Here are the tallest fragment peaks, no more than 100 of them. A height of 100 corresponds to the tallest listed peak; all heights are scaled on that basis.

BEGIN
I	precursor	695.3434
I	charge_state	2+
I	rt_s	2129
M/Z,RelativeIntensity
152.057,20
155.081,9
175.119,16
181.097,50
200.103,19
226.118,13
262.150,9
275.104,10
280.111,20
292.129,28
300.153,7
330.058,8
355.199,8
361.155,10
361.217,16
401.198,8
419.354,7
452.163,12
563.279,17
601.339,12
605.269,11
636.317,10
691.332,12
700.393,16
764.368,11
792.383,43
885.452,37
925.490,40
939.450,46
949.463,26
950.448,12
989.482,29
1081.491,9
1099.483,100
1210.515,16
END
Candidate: ADLTPQQSVAGM[+15.9949]R
Match confidence: 90%
Formula: C56H96N18O21S
Monoisotopic mass: 1388.6718 Da
Precursor mass error: +0.3 ppm
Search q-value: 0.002
Protein's organism: Cupriavidus metallidurans
Assignments:
175.119 → y1 +R
636.317 → y6
764.368 → y7 +Q
989.482 → y9 +PQ
300.153 → b3 +ADL
401.198 → b4 +T
Further peaks fit a co-eluting peptide: YQC[+57.0215]FTQSDVSR, 2+, precursor 695.81. Ions: y2 262.150, b2 292.129, y3 361.217, y5 563.279, y6 691.332, y7 792.383, y8 939.450, y9 1099.483

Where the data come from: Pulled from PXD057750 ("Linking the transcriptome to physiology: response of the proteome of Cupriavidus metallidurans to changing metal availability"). This sample is of Cupriavidus metallidurans CH34 origin. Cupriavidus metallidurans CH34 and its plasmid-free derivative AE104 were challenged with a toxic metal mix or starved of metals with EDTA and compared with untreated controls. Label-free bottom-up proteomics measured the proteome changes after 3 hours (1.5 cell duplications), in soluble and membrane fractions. Sample details: medium: Tris-buffered mineral salt medium with sodium gluconate. Proteins were subjected to digestion with trypsin. Recorded with HCD fragmentation (instrument: Orbitrap Exploris 480).